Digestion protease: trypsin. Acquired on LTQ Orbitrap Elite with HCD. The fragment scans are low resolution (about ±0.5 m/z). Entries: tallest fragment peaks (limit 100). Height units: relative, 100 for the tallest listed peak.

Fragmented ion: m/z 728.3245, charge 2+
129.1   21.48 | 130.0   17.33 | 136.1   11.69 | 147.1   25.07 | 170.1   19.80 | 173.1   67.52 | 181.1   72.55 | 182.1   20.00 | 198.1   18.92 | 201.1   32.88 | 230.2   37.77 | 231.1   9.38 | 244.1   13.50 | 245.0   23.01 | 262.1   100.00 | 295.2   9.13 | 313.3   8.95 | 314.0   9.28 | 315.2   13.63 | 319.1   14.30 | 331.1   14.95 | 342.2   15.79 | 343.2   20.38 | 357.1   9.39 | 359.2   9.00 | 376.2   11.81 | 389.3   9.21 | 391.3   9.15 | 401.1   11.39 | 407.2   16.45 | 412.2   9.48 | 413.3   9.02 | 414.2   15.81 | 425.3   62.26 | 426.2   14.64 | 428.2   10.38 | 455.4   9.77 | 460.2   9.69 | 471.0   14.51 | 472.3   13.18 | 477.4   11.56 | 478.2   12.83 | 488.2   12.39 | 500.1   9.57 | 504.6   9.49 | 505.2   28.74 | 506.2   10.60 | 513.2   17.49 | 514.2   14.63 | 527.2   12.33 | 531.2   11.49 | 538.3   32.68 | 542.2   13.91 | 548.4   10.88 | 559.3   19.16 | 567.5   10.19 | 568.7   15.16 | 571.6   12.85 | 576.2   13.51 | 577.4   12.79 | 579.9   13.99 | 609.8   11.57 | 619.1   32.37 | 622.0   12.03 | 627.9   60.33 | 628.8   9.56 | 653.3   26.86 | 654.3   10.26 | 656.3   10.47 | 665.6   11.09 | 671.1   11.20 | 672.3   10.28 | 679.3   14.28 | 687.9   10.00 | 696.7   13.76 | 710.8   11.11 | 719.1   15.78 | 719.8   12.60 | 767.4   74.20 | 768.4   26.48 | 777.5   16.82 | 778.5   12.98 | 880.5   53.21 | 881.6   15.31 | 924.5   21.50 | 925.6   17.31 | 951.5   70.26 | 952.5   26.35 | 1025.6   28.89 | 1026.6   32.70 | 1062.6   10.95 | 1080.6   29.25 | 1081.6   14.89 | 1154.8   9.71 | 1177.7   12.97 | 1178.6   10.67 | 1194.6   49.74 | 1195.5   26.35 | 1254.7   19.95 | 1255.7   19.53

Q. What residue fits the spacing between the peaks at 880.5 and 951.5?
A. The separation is 71.0, consistent with alanine (A) at residue mass 71.0.

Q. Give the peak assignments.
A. y1 (147.1), y3 (425.3), y4 (538.3), y5 (653.3), y6 (767.4), y7 (880.5), y8 (951.5), y9 (1080.6), y10 (1194.6), b3 (376.2), b4 (505.2), b5 (576.2), y1-H2O (129.1), b2-NH3 (245.0), b3-NH3 (359.2), b4-NH3 (488.2), b6-NH3 (672.3), b2-H2O or y2-H2O (244.1), b2 or y2 (262.1), imm Y (136.1), y3 13C (426.2), b4 13C (506.2), y5 13C (654.3), y6 13C (768.4), y7 13C (881.6), y8 13C (952.5), y9 13C (1081.6), y10 13C (1195.5)

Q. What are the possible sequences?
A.
1. NM[Oxidation]NEAINDIYDK, near certain

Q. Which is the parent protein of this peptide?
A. Thioesterase (Ccel_0672, B8I7C8, Ruminiclostridium cellulolyticum), residues 52 to 63.

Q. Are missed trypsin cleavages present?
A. Zero.

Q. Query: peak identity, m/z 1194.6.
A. The peak at m/z 1194.6 is assigned to y10, which represents the last 10 residues (NEAINDIYDK), charge 1+.